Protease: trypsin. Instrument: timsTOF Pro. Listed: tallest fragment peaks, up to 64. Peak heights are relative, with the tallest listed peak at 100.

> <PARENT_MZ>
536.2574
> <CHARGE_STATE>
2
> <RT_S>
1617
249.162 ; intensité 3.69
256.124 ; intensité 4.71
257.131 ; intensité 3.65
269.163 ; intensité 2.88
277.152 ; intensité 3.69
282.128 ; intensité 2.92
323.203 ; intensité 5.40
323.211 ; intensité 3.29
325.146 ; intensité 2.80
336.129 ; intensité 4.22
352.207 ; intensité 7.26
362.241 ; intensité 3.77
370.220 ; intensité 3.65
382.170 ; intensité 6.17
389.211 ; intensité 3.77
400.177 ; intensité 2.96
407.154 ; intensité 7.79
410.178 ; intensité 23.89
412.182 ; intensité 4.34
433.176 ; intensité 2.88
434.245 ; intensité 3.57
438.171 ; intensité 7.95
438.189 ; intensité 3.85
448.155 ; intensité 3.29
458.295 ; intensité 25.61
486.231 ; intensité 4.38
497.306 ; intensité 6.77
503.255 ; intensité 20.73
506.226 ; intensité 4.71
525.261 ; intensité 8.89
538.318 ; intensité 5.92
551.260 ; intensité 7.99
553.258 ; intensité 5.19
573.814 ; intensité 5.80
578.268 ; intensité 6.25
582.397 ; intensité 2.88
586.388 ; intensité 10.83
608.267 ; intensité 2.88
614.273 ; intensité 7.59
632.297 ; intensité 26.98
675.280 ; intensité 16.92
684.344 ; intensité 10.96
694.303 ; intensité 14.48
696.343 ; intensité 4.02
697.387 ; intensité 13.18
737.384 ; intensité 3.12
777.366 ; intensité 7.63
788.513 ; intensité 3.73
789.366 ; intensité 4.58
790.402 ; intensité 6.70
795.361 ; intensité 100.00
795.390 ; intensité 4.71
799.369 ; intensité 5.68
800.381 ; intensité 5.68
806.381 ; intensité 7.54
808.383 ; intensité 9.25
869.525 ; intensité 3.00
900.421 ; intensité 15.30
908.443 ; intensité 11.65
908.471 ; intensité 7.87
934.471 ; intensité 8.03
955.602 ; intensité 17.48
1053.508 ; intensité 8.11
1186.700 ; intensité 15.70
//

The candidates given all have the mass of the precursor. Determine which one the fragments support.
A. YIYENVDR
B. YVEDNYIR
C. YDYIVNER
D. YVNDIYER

A, that is, YIYENVDR. Matched b and y ions: 6 for A, 1 for B, 1 for C and 1 for D.

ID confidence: firm
Explained peaks: a(2) 249.162; b(2) 277.152; y(3) 389.211; YEN internal 407.154; y(4)-17 486.231; y(4) 503.255; y(5) 632.297; y(6) 795.361; y(7) 908.443